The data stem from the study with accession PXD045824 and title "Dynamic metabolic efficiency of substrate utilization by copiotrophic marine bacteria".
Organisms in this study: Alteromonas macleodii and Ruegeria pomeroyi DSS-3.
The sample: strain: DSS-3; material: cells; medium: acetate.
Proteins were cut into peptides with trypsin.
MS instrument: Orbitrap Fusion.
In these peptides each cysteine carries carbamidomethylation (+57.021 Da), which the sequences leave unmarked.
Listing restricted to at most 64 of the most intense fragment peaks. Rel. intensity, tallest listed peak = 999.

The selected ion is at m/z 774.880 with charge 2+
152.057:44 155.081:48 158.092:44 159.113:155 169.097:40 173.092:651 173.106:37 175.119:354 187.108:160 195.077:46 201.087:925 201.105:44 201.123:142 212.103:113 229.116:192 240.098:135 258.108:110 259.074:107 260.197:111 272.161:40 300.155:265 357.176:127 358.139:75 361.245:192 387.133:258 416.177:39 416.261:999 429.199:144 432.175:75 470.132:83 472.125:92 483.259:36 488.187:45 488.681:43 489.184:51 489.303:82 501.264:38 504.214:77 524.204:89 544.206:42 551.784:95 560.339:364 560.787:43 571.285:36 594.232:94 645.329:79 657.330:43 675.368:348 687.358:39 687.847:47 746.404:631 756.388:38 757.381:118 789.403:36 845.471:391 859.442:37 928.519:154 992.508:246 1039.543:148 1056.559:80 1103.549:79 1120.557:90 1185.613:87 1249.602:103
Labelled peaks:
260.20: y2
361.25: y3
489.30: y4
560.34: y5
675.37: y6
746.40: y7
845.47: y8
992.51: y9
1120.56: y10
560.79: y10(2+)
1249.60: y11
201.09: b2
300.16: b3
429.20: b4
1103.55: y10-NH3
551.78: y10-H2O(2+)
1185.61: y11-CH4SO
173.09: a2
272.16: a3
240.10: int(EQ-H2O)
258.11: int(EQ)
357.18: int(VEQ)
416.18: int(DAQT)
504.21: int(VEQM(ox))
Peptide matches:
#1 AEVEQM(ox)VADAQTLK | confident
Chemical formula: C64H109N17O25S
Calculated monoisotopic mass: 1547.7501 Da
Backbone bonds with an ion: 11 of 13
Source protein: Mitochondrial inner membrane protein (SPO3852, Q5LLR9)
Residues: 272-285
Protein's organism: Ruegeria pomeroyi
Neutral mass: 1547.745 Da
Stretches of unproven order: A1-E2, L13-K14